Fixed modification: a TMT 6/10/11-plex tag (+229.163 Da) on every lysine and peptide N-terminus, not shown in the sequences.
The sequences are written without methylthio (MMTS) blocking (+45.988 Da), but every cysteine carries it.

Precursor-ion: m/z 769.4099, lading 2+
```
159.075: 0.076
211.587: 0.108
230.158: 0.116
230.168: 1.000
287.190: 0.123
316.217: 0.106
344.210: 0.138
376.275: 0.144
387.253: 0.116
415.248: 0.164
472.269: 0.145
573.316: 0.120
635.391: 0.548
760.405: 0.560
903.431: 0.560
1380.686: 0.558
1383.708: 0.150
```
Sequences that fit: {"GGAGTSQDGTTK": "99%"}
Modified residues: only the fixed ones
Molecular formula: C57[13C]8H110N16[15N]2O24
Precursor error: -6.3 ppm
Explained intensity: 80%
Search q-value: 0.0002
Residues whose order the peaks leave open: S6-D8, G9-T11
Identified fragments:
  159.075 int(GT)
  230.168 cleaved tag
  287.190 b(1)
  316.217 a(2)
  344.210 b(2)
  376.275 y(1)
  387.253 a(3)
  415.248 b(3)
  472.269 b(4)
  573.316 b(5)
  635.391 y(4)
  760.405 prec-H2O²⁺
  903.431 b(8)

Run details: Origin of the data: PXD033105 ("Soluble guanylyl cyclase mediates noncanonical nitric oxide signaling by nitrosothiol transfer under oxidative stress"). Species in the dataset: Mus musculus and Rattus norvegicus. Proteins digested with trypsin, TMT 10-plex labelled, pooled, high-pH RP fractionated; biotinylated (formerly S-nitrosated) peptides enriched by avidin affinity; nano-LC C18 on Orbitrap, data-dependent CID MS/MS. Peptides were generated by digestion with trypsin. Measured on Q Exactive HF.